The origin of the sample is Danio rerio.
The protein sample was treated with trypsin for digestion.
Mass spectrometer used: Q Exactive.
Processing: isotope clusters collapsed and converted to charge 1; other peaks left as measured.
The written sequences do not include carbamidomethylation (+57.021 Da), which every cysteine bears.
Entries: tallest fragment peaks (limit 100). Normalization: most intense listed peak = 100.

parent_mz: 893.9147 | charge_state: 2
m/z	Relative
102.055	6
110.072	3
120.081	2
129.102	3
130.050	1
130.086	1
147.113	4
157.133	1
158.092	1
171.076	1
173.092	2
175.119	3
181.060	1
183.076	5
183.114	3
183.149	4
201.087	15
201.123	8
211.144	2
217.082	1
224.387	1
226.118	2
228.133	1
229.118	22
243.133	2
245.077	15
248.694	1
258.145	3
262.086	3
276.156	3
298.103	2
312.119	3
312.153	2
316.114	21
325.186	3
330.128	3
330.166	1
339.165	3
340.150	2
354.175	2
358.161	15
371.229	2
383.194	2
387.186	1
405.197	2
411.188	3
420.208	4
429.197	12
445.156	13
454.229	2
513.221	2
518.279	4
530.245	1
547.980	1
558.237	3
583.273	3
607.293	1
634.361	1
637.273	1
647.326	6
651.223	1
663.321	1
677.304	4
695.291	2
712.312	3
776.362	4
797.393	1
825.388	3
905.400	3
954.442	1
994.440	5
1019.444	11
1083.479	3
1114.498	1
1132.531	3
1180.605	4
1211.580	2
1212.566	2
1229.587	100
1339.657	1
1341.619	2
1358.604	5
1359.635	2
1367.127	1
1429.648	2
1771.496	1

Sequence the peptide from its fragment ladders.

The precursor ion (m/z 893.9147, charge 2+) has a neutral mass of 1785.815 Da.

The y series goes from the C-terminus, and its starting value is water plus a proton (19.018):
y1 147.113: +128.095 = K
y2 276.156: +129.043 = E
y3 405.197: +129.041 = E
y4 518.279: +113.082 = L/I
y5 647.326: +129.047 = E
y6 776.362: +129.036 = E
y7 905.400: +129.038 = E
y8 1019.444: +114.044 = N
y9 1132.531: +113.087 = L/I
y10 1229.587: +97.056 = P
y12 1429.648: +200.061 = maybe A + E; order not shown
MH+ exceeds the last y ion by 357.17, corresponding to unidentified residues

b ions read from the N-terminal end; the starting point is a proton (1.007):
b2 229.118: +228.111 = maybe D + L/I, or E + V, or M + P; order not shown
b3 358.161: +129.043 = E
b4 429.197: +71.036 = A
b5 558.237: +129.040 = E

Partial sequence: <gap 228.111>EAEPLNEEELEEK. Read L as L or I.

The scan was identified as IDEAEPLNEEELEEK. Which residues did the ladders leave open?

228.111 = ID (calculated 228.111)
Calculated mass 1785.816 Da; observed 1785.815 Da.

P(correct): 99%
Peak annotations: y10 at 1229.587; b2 at 229.118; internal DEA at 316.114; b3 at 358.161; internal DE at 245.077; internal EA at 201.087; internal DEAE at 445.156; b4 at 429.197; y8 at 1019.444; a2 at 201.123; imm E at 102.055; y5 at 647.326; b9-NH3 at 994.440; internal EA-H2O at 183.076; internal PL-CO at 183.149; y6 at 776.362; y4 at 518.279; y1 at 147.113; internal EAE-H2O at 312.119; y9 at 1132.531; internal EAE at 330.128; y2-H2O at 258.145; y1-H2O at 129.102; internal PLNEE at 583.273; y7 at 905.400; b5 at 558.237; y2 at 276.156; internal PLNEEE at 712.312; internal PLN at 325.186; b4-H2O at 411.188; y10-H2O at 1211.580; y12 at 1429.648; y10-NH3 at 1212.566; internal EPLN at 454.229; y3 at 405.197; internal PL at 211.144; b3-H2O at 340.150; internal EA-CO at 173.092; y11-NH3 at 1341.619; internal DEA-H2O at 298.103; internal EL at 243.133; a3 at 330.166; y1-NH3 at 130.086; internal LN at 228.133; a5 at 530.245; y3-H2O at 387.186; b6-H2O at 637.273; internal DE-CO at 217.082